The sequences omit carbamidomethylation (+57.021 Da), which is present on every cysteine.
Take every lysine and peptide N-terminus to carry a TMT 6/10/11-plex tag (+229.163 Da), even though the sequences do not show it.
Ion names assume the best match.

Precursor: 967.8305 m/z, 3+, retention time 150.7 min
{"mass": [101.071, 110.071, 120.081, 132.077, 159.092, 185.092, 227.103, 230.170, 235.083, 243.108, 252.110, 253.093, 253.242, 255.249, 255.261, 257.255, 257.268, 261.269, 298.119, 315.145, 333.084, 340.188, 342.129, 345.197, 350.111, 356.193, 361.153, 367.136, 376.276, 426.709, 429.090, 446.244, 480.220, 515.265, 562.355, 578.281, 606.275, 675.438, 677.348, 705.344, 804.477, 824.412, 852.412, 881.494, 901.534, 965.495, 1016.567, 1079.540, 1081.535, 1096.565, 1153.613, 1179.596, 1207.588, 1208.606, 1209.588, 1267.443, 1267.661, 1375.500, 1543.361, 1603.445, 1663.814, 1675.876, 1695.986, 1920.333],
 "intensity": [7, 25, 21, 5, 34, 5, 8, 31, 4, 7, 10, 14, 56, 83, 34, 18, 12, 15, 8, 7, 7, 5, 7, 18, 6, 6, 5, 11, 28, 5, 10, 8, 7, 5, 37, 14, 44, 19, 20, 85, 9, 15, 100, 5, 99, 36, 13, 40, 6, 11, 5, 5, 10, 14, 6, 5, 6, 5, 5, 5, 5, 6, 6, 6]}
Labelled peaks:
* 376.276 = y1
* 562.355 = y2
* 675.438 = y3
* 804.477 = y4
* 901.534 = y5
* 1016.567 = y6
* 1153.613 = y7
* 1267.661 = y8
* 345.197 = b1
* 446.244 = b2
* 606.275 = b3
* 705.344 = b4
* 852.412 = b5
* 965.495 = b6
* 1079.540 = b7
* 1207.588 = b8
* 578.281 = a3
* 677.348 = a4
* 824.412 = a5
* 1179.596 = a8
* 227.103 = internal PE
* 243.108 = internal NQ
* 252.110 = internal NH
* 253.093 = internal HD
* 315.145 = internal QW
* 340.188 = internal PEL
* 342.129 = internal DPE
* 356.193 = internal INQ
* 361.153 = internal TCV
* 367.136 = internal NHD
* 480.220 = internal INHD
* 101.071 = immonium Q
* 110.071 = immonium H
* 120.081 = immonium F
* 159.092 = immonium W
* 230.170 = cleaved tag
Sequence: DTCVFINQWQINHDPELWK
Estimated probability: 99%
Modified residues: only the fixed ones
Formula: C127[13C]8H199N31[15N]2O36S
Calculated mass: 2900.4685 Da
Precursor error: +0.4 ppm
Explained intensity: 69%
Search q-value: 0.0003
Observed mass: 2900.470 Da
Order not shown by the fragments: W9-I11

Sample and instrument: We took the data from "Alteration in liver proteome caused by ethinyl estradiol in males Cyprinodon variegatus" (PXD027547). Source organism: Cyprinodon variegatus. Sample conditions: run type: fraction series; material: liver; sex: male; TMT mix: 5 ethinyl estradiol 100 ng/L pools and 5 solvent control (DMSO) pools; time: 7 days exposure. enzyme=trypsin. The instrument in this experiment was LTQ Orbitrap Elite.